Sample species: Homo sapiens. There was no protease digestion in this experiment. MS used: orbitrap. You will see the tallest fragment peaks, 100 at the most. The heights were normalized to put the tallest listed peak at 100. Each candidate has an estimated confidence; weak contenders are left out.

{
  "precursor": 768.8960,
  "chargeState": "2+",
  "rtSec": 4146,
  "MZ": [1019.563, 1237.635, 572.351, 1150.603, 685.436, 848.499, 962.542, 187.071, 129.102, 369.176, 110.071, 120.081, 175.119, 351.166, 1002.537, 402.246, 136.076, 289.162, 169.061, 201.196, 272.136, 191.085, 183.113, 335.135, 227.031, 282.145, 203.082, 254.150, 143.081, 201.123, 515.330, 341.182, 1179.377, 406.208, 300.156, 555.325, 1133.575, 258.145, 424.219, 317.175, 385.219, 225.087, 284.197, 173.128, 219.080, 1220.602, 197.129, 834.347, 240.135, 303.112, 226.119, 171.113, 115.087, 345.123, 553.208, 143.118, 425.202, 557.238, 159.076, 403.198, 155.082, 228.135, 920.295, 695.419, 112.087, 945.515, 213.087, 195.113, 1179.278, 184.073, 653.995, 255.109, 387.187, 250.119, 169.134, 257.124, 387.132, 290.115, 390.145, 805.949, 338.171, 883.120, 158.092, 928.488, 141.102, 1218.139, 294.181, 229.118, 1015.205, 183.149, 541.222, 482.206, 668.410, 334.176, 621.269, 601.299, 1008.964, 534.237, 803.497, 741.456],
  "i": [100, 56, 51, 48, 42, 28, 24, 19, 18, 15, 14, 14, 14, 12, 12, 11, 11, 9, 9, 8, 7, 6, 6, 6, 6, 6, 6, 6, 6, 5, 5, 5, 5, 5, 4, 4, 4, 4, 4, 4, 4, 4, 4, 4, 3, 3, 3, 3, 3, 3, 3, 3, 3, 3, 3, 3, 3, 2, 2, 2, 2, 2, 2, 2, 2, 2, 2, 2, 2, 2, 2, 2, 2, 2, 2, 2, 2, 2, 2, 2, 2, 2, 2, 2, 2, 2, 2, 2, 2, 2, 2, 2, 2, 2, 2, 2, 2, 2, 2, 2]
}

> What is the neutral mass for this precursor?
(m/z − 1.00728) × 2 = 1535.777 Da.

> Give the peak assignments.
112.087	R-17 immonium
136.076	Y immonium
143.118	internal GL-28
158.092	y1-17
159.076	a2
169.061	b2-18
171.113	internal GL
173.128	internal LS-28
175.119	y1
183.113	internal LS-18
187.071	b2
191.085	internal SM-28
201.123	internal LS
219.080	internal SM
228.135	internal IN
240.135	internal GLS-18
258.145	internal GLS
272.136	y2-17
282.145	b3-18
284.197	internal IGL
289.162	y2
300.156	b3
303.112	internal MGN
334.176	internal YIG
335.135	internal GNY
369.176	b4-18
385.219	y3-17
387.187	b4
390.145	internal SMGN
402.246	y3
515.330	y4
555.325	y5-17
557.238	b6-18
572.351	y5
668.410	y6-17
685.436	y6
834.347	b8-18
848.499	y7
945.515	y8-17
962.542	y8
1002.537	y9-17
1019.563	y9
1133.575	y10-17
1150.603	y10
1220.602	y11-17
1237.635	y11

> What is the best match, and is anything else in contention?
EGLSMGNYIGLINR - 0.99

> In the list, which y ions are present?
y1, y2, y3, y4, y5, y6, y7, y8, y9, y10 and y11.

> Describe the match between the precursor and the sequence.
Against the calculated m/z of 768.8956, the error is +0.5 ppm.